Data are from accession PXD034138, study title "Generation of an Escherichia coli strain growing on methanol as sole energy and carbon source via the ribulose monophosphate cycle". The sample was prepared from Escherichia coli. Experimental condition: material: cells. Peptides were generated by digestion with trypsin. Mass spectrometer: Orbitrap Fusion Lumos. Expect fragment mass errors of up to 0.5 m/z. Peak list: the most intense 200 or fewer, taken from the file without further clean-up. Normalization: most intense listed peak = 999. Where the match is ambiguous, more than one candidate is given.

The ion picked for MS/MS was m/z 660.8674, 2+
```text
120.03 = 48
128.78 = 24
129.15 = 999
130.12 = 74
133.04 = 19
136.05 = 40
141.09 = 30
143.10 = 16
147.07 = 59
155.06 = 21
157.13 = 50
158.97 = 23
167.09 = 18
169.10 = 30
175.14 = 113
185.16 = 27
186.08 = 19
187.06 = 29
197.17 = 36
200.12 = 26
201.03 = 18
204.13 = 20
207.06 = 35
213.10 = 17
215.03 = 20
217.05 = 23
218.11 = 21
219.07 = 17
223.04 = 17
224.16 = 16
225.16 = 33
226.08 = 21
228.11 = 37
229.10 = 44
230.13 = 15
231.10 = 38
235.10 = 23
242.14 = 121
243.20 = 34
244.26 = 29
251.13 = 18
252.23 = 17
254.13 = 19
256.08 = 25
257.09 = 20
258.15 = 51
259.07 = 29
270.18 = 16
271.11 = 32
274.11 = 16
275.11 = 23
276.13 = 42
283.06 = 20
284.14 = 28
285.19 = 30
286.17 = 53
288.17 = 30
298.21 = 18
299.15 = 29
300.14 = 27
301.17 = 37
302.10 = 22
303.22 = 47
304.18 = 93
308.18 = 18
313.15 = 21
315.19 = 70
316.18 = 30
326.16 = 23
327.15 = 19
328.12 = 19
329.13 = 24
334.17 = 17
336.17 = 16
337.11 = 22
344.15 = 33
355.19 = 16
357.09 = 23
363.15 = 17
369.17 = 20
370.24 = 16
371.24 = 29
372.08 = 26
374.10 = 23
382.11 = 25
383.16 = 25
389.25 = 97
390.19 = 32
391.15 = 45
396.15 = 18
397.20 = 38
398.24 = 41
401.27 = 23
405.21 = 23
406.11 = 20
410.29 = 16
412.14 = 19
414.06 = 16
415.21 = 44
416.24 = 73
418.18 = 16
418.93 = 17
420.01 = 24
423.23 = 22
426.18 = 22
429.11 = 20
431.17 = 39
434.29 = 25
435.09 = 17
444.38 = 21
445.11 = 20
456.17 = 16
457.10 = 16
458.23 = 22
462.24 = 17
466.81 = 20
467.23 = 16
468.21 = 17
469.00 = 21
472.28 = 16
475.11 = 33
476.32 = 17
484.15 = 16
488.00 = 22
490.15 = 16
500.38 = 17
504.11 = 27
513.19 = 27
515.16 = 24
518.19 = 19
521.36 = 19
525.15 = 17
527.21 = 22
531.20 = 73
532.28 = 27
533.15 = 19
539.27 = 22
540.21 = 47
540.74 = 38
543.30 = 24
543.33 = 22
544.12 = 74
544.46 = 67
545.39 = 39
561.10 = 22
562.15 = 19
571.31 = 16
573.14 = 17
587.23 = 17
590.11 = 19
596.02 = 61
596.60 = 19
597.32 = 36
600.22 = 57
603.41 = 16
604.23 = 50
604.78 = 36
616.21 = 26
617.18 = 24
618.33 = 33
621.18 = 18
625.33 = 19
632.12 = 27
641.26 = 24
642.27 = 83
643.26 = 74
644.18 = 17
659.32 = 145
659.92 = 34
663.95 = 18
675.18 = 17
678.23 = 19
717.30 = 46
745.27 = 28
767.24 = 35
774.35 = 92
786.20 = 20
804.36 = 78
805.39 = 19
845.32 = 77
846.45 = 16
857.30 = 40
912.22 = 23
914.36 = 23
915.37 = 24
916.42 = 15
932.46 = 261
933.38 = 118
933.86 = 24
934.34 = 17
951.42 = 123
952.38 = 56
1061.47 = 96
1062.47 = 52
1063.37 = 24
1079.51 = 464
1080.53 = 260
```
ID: IKFSADDIQRK
Confidence: 99%
Molecular formula: C58H97N17O18 | Monoisotopic mass: 1319.7197 Da | Mass error: +0.4 ppm | Backbone bonds with an ion: 6 of 10 | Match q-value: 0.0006 | Observed mass: 1319.720 Da
Ion assignments: 129.15 is y1-H2O | 1079.51 is y9 | 932.46 is y8 | 1080.53 is y9 M+1 | 242.14 is b2 | 933.38 is y8 M+1 | 389.25 is b3 | 1061.47 is y9-H2O | 774.35 is y6 | 642.27 is y5-NH3 | 147.07 is y1 | 286.17 is y2-NH3 | 120.03 is F immonium | 303.22 is y2 | 431.17 is y3 | 225.16 is b2-NH3 | 390.19 is b3 M+1 | 285.19 is y2-H2O | 371.24 is b3-H2O | 915.37 is y8-NH3 | 458.23 is b4-H2O | 916.42 is y8-NH3 M+1